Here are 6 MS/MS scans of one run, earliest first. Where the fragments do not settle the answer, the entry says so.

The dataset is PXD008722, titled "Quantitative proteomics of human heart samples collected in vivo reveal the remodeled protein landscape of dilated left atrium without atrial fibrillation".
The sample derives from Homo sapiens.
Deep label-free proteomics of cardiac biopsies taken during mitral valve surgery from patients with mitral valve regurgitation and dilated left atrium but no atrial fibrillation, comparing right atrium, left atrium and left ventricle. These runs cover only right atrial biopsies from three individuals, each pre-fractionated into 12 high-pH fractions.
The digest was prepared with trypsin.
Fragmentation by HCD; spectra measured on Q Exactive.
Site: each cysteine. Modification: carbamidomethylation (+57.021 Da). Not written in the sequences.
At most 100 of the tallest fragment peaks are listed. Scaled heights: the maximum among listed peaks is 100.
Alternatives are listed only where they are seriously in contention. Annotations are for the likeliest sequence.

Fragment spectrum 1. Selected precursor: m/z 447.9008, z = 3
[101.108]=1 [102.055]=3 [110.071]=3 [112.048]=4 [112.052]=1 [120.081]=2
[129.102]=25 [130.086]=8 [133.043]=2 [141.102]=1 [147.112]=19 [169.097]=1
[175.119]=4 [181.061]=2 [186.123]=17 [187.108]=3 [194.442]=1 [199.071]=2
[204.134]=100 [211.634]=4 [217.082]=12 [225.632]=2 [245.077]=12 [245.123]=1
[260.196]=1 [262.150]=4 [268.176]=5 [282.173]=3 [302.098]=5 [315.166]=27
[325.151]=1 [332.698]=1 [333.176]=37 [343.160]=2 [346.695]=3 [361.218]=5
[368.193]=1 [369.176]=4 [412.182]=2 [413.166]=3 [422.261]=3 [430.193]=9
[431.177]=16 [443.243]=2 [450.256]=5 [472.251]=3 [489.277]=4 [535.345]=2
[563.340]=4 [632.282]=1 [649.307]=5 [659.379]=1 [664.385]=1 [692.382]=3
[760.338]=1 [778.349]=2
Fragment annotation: 175.119 (y(1)); 262.150 (y(2)); 361.218 (y(3)); 489.277 (y(4)); 649.307 (y(5)); 778.349 (y(6)); 450.256 (b(4)); 225.632 (b(4)^2); 563.340 (b(5)); 282.173 (b(5)^2); 692.382 (b(6)); 346.695 (b(6)^2); 245.123 (y(2)-17); 472.251 (y(4)-17); 632.282 (y(5)-17); 760.338 (y(6)-18); 333.176 (b(3)-18); 422.261 (a(4)); 535.345 (a(5)); 664.385 (a(6)); 315.166 (int. QVS); 102.055 (immonium E); 110.071 (immonium H); 133.043 (immonium C(cam))
Proposed peptide: HRGVLECQVSR at M+1
Estimated probability: 0.99
Protein's organism: Homo sapiens
Precursor neutral mass: 1340.681 Da (M+1 peak)
Order not fixed by the main ion series: H1-V4

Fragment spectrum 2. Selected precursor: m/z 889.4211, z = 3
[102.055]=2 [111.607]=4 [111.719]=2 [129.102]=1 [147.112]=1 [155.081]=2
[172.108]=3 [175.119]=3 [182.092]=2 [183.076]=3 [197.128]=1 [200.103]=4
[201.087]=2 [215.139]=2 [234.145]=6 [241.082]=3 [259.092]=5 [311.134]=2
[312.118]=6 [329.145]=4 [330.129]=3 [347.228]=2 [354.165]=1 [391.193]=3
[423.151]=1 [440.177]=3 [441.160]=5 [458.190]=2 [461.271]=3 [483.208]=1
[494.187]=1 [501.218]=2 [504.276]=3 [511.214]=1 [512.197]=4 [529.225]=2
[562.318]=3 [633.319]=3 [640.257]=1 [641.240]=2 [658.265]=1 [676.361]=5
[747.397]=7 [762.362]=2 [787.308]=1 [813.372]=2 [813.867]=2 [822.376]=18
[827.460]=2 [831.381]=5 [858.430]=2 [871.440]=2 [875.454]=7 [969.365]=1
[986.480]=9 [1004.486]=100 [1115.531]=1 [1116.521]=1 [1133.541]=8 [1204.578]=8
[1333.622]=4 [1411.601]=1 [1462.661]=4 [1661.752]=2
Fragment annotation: 147.112 (y(1)); 501.218 (b(4)); 986.480 (b(8)); 822.376 (b(15)^2); 129.102 (y(1)-18); 1004.486 (y(9)-18); 1661.752 (y(16)-18); 831.381 (y(16)-18^2); 354.165 (b(3)-18); 483.208 (b(4)-18); 813.372 (b(15)-18^2); 813.867 (b(15)-17^2); 102.055 (a(1)); 215.139 (a(2)); 172.108 (int. AQ-28); 183.076 (int. EA-18); 200.103 (int. AQ); 201.087 (int. EA); 241.082 (int. EE-18); 259.092 (int. EE); 312.118 (int. EEA-18); 330.129 (int. EEA)
Proposed peptide: ELEEISERLEEASGATSAQIEMN[Deamidated]K at M+1
Estimated probability: 0.50
Also possible: ELEEISERLEEASGATSAQ[Deamidated]IEMNK at M+1 (0.10)
Precursor neutral mass: 2665.241 Da (M+1 peak)

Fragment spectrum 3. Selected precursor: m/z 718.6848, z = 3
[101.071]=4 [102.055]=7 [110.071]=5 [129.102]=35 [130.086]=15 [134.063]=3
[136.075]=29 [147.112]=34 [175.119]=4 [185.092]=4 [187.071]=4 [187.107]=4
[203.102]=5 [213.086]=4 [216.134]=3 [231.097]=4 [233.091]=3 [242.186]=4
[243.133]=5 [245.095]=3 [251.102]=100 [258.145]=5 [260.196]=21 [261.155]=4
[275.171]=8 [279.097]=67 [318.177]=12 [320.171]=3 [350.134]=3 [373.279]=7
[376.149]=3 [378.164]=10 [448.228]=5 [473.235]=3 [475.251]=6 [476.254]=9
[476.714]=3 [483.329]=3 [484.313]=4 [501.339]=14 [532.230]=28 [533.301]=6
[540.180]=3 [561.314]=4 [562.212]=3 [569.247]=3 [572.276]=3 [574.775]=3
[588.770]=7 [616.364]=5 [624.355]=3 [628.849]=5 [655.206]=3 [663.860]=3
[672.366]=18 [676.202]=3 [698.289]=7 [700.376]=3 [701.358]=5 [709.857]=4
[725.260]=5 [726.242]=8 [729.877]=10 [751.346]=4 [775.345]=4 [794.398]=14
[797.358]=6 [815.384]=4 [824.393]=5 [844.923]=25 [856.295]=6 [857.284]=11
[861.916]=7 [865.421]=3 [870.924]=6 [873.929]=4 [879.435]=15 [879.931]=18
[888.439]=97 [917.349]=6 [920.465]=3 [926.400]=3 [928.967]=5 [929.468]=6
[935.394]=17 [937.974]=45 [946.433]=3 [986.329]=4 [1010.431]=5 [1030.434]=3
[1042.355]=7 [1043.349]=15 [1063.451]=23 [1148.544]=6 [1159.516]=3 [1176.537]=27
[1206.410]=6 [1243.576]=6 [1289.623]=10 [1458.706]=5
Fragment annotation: 147.112 (y(1)); 261.155 (y(2)); 318.177 (y(3)); 533.301 (y(5)); 628.849 (y(11)^2); 672.366 (y(12)^2); 729.877 (y(13)^2); 794.398 (y(14)^2); 844.923 (y(15)^2); 888.439 (y(16)^2); 937.974 (y(17)^2); 279.097 (b(2)); 378.164 (b(3)); 129.102 (y(1)-18); 130.086 (y(1)-17); 879.435 (y(16)-18^2); 879.931 (y(16)-17^2); 928.967 (y(17)-18^2); 929.468 (y(17)-17^2); 251.102 (a(2)); 185.092 (int. SP); 187.107 (int. VS); 203.102 (int. TE-28); 213.086 (int. TE-18); 216.134 (int. SK); 231.097 (int. TE); 243.133 (int. LE); 102.055 (immonium E); 136.075 (immonium Y)
Proposed peptide: DYVSTEDSPRLEVESKGNK at M+1
Estimated probability: 0.99
Protein's organism: Homo sapiens
Precursor neutral mass: 2153.033 Da (M+1 peak)
Order not fixed by the main ion series: D1-Y2, P9-E14, S15-K16

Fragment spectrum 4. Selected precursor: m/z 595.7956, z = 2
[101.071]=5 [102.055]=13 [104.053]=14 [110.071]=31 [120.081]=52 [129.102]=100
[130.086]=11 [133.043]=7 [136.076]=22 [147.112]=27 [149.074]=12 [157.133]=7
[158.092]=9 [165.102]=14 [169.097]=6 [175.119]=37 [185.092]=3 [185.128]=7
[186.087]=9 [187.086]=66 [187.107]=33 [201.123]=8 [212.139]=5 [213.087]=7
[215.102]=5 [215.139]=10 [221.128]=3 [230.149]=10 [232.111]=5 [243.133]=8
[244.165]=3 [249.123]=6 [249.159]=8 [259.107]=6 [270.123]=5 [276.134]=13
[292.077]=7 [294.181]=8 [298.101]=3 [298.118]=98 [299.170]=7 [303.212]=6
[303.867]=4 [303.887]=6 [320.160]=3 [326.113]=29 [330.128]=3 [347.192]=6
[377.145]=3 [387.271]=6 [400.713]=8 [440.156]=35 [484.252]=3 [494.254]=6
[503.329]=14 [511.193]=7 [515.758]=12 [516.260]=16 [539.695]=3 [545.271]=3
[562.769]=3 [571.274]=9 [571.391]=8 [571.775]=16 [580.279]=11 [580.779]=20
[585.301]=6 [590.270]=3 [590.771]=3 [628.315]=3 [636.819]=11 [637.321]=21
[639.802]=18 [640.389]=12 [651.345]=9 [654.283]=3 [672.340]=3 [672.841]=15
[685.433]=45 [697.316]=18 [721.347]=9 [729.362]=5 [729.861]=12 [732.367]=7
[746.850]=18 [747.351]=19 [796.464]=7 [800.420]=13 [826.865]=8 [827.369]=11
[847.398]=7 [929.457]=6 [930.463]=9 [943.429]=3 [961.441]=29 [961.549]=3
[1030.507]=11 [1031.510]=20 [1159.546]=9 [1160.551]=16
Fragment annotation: 147.112 (y(1)); 294.181 (y(2)); 484.252 (y(3)); 585.301 (y(4)); 732.367 (y(5)); 847.398 (y(6)); 961.441 (y(7)); 545.271 (y(8)^2); 230.149 (b(2)); 129.102 (y(1)-18); 130.086 (y(1)-17); 943.429 (y(7)-18); 212.139 (b(2)-18); 120.081 (immonium F)
Proposed peptide: TKNDFTW[Trp->Kynurenin]FK
Estimated probability: 0.40
Precursor neutral mass: 1189.577 Da

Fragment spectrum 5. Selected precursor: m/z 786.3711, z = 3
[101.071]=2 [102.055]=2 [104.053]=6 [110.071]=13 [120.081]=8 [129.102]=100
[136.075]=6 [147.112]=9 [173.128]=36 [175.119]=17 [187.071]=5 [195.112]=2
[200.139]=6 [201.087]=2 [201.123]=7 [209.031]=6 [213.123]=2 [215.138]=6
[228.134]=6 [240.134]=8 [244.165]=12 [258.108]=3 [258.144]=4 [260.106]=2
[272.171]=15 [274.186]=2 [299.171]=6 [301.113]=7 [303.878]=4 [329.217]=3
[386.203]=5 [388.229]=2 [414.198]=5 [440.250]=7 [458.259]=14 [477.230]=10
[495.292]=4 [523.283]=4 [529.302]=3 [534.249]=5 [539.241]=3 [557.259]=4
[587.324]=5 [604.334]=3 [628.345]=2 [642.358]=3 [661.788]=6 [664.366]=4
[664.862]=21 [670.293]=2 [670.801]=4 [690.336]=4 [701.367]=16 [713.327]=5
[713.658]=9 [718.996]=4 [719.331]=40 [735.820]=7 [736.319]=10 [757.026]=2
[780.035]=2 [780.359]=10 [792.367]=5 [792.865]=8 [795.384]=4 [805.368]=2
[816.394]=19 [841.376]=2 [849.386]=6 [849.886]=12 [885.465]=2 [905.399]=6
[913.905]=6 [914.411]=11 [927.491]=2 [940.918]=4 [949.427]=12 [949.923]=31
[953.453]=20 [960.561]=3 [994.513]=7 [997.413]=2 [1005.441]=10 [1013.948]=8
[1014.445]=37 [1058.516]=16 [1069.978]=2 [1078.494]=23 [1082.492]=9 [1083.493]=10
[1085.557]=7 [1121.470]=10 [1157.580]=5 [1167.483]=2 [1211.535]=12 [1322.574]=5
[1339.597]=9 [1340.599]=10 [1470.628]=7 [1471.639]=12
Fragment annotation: 175.119 (y(1)); 274.186 (y(2)); 388.229 (y(3)); 587.324 (y(5)); 701.367 (y(6)); 816.394 (y(7)); 953.453 (y(8)); 477.230 (y(8)^2); 1082.492 (y(9)); 1211.535 (y(10)); 1339.597 (y(11)); 1470.628 (y(12)); 735.820 (y(12)^2); 792.367 (y(13)^2); 849.386 (y(14)^2); 913.905 (y(15)^2); 949.427 (y(16)^2); 1013.948 (y(17)^2); 718.996 (y(18)^3); 201.123 (b(2)); 329.217 (b(3)); 458.259 (b(4)); 529.302 (b(5)); 885.465 (b(8)); 1322.574 (y(11)-17); 661.788 (y(11)-17^2); 905.399 (y(15)-17^2); 940.918 (y(16)-17^2); 440.250 (b(4)-18); 173.128 (a(2)); 101.071 (immonium Q); 102.055 (immonium E); 104.053 (immonium M); 110.071 (immonium H); 719.331 (y(18)^3 isotope); 736.319 (y(12)^2 isotope); 792.865 (y(13)^2 isotope); 849.886 (y(14)^2 isotope); 914.411 (y(15)^2 isotope); 949.923 (y(16)^2 isotope); 1014.445 (y(17)^2 isotope); 1083.493 (y(9) isotope); 1340.599 (y(11) isotope); 1471.639 (y(12) isotope)
Proposed peptide: SLKEAENLMQEEHDNQANVR at M+2
Estimated probability: 0.99
Protein's organism: Homo sapiens
Precursor neutral mass: 2356.091 Da (M+2 peak)
Order not fixed by the main ion series: S1-L2, Q16-A17

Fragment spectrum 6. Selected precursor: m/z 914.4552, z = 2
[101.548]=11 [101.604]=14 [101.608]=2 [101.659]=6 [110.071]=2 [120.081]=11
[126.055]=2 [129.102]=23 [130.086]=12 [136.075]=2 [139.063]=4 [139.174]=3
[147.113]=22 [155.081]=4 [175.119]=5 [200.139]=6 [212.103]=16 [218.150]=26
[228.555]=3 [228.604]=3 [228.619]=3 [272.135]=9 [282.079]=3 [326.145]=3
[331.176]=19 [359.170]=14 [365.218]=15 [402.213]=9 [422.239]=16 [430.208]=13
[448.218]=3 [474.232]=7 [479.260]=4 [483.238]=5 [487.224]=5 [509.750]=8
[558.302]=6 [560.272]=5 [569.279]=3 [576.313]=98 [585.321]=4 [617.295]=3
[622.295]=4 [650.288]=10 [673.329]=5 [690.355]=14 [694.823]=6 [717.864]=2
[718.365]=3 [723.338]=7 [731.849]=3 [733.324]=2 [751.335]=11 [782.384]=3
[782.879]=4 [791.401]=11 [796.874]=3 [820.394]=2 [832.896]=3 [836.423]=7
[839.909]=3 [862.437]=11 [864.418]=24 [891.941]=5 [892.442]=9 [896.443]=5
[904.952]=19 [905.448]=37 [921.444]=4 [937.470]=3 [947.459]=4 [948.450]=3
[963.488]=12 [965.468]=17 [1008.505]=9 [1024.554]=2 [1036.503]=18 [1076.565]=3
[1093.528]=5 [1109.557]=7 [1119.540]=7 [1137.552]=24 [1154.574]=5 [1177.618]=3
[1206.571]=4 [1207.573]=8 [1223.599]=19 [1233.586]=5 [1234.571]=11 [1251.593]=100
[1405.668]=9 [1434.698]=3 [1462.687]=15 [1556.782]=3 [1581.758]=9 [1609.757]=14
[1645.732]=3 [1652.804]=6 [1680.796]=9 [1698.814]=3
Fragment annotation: 147.113 (y(1)); 218.150 (y(2)); 365.218 (y(3)); 422.239 (y(4)); 479.260 (y(5)); 576.313 (y(6)); 690.355 (y(7)); 791.401 (y(8)); 862.437 (y(9)); 963.488 (y(10)); 1076.565 (y(11)); 1177.618 (y(12)); 272.135 (b(2)); 359.170 (b(3)); 487.224 (b(5)); 650.288 (b(6)); 751.335 (b(7)); 864.418 (b(8)); 965.468 (b(9)); 483.238 (b(9)^2); 1036.503 (b(10)); 1137.552 (b(11)); 569.279 (b(11)^2); 1251.593 (b(12)); 1405.668 (b(14)); 1462.687 (b(15)); 731.849 (b(15)^2); 1609.757 (b(16)); 1680.796 (b(17)); 129.102 (y(1)-18); 130.086 (y(1)-17); 200.139 (y(2)-18); 673.329 (y(7)-17); 733.324 (b(7)-18); 947.459 (b(9)-18); 474.232 (b(9)-18^2); 509.750 (b(10)-18^2); 1119.540 (b(11)-18); 560.272 (b(11)-18^2); 1233.586 (b(12)-18); 1234.571 (b(12)-17); 617.295 (b(12)-18^2); 694.823 (b(14)-17^2); 723.338 (b(15)-17^2); 796.874 (b(16)-17^2); 331.176 (a(3)); 622.295 (a(6)); 836.423 (a(8)); 937.470 (a(9)); 1008.505 (a(10)); 1109.557 (a(11)); 1223.599 (a(12)); 1434.698 (a(15)); 1581.758 (a(16)); 1652.804 (a(17)); 904.952 (parent-18^2); 905.448 (parent-17^2); 155.081 (int. PG); 212.103 (int. NP); 326.145 (int. NPGG); 430.208 (int. PGGFA); 120.081 (immonium F); 136.075 (immonium Y)
Proposed peptide: RDSGAYTLTATNPGGFAK at M+1
Estimated probability: 0.99
Protein's organism: Homo sapiens
Precursor neutral mass: 1826.896 Da (M+1 peak)
Order not fixed by the main ion series: R1-D2, G4-A5